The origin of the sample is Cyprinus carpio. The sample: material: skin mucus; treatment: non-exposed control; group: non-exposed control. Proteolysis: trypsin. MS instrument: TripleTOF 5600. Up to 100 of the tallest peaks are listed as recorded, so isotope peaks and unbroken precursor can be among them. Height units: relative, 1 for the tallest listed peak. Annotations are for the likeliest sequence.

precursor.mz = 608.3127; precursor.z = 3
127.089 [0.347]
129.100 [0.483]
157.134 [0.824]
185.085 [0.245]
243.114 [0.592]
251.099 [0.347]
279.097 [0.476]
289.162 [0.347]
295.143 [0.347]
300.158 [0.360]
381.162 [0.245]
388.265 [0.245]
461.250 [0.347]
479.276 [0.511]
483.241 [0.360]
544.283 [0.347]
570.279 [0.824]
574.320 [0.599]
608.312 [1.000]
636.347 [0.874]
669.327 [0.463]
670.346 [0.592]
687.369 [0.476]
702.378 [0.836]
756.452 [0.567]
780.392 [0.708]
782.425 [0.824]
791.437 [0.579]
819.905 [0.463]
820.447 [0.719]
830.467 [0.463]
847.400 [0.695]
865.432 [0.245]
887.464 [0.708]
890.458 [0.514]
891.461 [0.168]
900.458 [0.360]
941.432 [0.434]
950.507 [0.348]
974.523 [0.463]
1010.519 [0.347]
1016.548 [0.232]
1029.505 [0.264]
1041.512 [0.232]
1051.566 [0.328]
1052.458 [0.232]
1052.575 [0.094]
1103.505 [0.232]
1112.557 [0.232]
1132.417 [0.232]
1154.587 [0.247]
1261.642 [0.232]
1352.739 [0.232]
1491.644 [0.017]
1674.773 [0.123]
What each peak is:
289.162,y3
483.241,y5
570.279,y6
782.425,y8
1010.519,y10
1261.642,y12
819.905,y15^2
300.158,b3
1041.512,b9
1154.587,b10
544.283,b5-H2O
157.134,a2
608.312,p^3
ID: AIDYVNHEVLVSGHGGR
Estimated probability: 99%
Elemental formula: C79H123N25O25 | Precursor error: +2.2 ppm | Matched intensity: 27% | Measured neutral mass: 1821.916 Da